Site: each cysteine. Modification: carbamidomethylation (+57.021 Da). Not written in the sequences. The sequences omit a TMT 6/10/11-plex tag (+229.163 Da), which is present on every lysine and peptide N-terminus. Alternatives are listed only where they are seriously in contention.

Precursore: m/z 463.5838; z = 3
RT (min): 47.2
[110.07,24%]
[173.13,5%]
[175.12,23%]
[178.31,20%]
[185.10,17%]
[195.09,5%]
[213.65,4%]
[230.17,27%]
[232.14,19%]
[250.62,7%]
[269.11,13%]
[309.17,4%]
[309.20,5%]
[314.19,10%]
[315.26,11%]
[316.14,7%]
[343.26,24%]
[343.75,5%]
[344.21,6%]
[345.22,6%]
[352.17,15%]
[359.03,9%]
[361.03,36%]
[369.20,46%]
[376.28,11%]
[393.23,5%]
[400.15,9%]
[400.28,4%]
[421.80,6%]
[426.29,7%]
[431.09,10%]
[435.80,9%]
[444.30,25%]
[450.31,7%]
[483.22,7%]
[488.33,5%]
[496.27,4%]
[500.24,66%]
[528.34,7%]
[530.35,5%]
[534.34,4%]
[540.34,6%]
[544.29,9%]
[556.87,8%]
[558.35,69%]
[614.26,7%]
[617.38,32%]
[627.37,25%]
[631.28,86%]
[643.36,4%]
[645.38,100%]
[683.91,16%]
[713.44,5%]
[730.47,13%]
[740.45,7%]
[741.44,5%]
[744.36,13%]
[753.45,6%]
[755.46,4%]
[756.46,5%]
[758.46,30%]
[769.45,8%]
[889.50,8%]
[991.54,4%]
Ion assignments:
- y1, 175.12
- y2, 232.14
- y3, 369.20
- y3^2, 185.10
- y4, 500.24
- y4^2, 250.62
- y5, 631.28
- y5^2, 316.14
- y6, 744.36
- b1, 343.26
- b2, 444.30
- b3, 558.35
- b4, 645.38
- b5, 758.46
- b6, 889.50
- y3-NH3, 352.17
- y4-NH3, 483.22
- y5-NH3, 614.26
- b2-H2O, 426.29
- b3-H2O, 540.34
- b4-H2O, 627.37
- b5-H2O, 740.45
- b5-NH3, 741.44
- a1, 315.26
- a3, 530.35
- a4, 617.38
- a5, 730.47
- int. HG, 195.09
- int. MH, 269.11
- int. MMH, 400.15
- H immonium, 110.07
- tag ion, 230.17
First choice: LTNSLMMHGR
Confidence in the match: confident
Modifications: only the fixed ones | Calculated mass: 1387.7267 Da | Precursor mass error: +2.1 ppm | Explained intensity: 75% | Observed mass: 1387.730 Da

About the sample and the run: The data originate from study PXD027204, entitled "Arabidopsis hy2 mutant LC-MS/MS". Biological source: Arabidopsis thaliana. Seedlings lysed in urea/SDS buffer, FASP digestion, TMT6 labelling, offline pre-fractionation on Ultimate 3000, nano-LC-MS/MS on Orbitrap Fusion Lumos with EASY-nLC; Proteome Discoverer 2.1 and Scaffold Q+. Conditions of this sample: strain: Col-4; material: seedlings; genotype: wild type; medium: half-strength Murashige and Skoog, 1% sucrose, agar; fraction: 5. Peptides were generated by digestion with trypsin. Instrument used: Orbitrap Fusion Lumos. Fragmentation used: HCD.